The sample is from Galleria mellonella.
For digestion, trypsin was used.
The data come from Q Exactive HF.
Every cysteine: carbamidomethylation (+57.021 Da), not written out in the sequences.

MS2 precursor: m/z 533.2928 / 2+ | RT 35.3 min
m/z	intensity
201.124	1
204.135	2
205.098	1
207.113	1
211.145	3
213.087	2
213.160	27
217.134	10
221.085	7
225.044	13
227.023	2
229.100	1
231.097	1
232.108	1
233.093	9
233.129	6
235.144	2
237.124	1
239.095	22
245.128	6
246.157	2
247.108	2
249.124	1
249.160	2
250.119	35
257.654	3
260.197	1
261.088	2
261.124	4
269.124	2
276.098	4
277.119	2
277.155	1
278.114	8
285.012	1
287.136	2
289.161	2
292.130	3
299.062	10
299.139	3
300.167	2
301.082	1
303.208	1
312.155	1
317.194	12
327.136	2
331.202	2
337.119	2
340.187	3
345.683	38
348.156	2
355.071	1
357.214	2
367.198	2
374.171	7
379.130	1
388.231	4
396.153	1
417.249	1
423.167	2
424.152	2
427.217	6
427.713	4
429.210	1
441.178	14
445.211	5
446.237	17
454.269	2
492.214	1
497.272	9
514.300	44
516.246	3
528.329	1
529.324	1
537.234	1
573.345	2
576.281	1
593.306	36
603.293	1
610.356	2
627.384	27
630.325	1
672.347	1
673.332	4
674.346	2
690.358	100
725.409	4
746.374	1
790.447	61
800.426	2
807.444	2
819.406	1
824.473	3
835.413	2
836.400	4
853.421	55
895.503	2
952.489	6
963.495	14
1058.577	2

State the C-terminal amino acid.
Arginine, i.e. R.

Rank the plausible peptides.
LVYPFEAAR (confident, 99%)

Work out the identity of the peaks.
- b2, 213.160
- PF-CO internal, 217.134
- YP-CO internal, 233.129
- PF internal, 245.128
- y2, 246.157
- FE-CO internal, 249.124
- YP internal, 261.124
- FE internal, 277.119
- y3-NH3, 300.167
- y3, 317.194
- y6++, 345.683
- FEA internal, 348.156
- PFE internal, 374.171
- y7++, 427.217
- y4-NH3, 429.210
- PFEA internal, 445.211
- y4, 446.237
- PFEAA internal, 516.246
- YPFE internal, 537.234
- y5-NH3, 576.281
- y5, 593.306
- y6-H2O, 672.347
- y6-NH3, 673.332
- y6, 690.358
- y7-H2O, 835.413
- y7-NH3, 836.400
- y7, 853.421
- y8, 952.489

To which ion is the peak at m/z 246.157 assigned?
m/z 246.157, ion y2, the last 2 residues (AR), charge 1+.

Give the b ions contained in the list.
b2.

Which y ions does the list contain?
y2, y3, y4, y5, y6, y7 and y8.